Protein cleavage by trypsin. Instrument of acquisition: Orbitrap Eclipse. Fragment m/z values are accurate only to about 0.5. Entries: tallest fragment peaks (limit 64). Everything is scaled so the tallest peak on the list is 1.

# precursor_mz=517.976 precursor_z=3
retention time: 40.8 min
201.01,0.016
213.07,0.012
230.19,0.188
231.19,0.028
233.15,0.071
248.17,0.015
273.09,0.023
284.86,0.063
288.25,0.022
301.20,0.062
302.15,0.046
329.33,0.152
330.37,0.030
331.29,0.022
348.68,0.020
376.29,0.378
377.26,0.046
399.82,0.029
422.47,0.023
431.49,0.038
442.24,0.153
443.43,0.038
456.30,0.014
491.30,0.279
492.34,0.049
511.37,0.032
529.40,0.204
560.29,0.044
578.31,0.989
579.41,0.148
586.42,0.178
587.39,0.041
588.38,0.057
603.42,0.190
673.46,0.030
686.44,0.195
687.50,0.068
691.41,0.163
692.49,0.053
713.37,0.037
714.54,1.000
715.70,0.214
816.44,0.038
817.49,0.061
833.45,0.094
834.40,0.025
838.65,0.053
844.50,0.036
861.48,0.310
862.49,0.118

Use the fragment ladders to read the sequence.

Since the precursor at m/z 517.976 has charge 3+, its neutral mass is 1550.906 Da.

Here is the y series, read from the C-terminus and starting from water plus a proton (19.018):
y1 376.29: +357.27 = K(+229.16)
y2 491.30: +115.01 = D
y3 578.31: +87.01 = S
y4 691.41: +113.10 = L/I
y5 838.65: +147.24 = F
What is left from the last y ion to MH+: 713.26 = an open gap

b series read N-terminus first; origin at a proton (1.007):
b1 329.33: +328.32 = V with the terminal +229.16
b2 442.24: +112.91 = L/I
b3 529.40: +87.16 = S
b4 586.42: +57.02 = G
b5 714.54: +128.12 = Q
b6 861.48: +146.94 = F

Sequence matched: (tmt)-VISGQFLSDK(tmt) (theoretical mass 1550.907 Da). The steps do not tell L from I, so the letters chosen there are not shown by the ladders.

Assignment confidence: very strong, 99%
What each peak is: y(1) at 376.29; y(2) at 491.30; y(3) at 578.31; y(4) at 691.41; y(5) at 838.65; b(1) at 329.33; b(2) at 442.24; b(3) at 529.40; b(4) at 586.42; b(5) at 714.54; b(6) at 861.48; y(3)-H2O at 560.29; y(4)-H2O at 673.46; y(9)-H2O^2 at 603.42; b(3)-H2O at 511.37; b(6)-NH3 at 844.50; a(1) at 301.20; a(5) at 686.44; y(1) isotope at 377.26; b(2) isotope at 443.43; y(2) isotope at 492.34; y(3) isotope at 579.41; b(4) isotope at 587.39; y(4) isotope at 692.49; b(5) isotope at 715.70; b(6) isotope at 862.49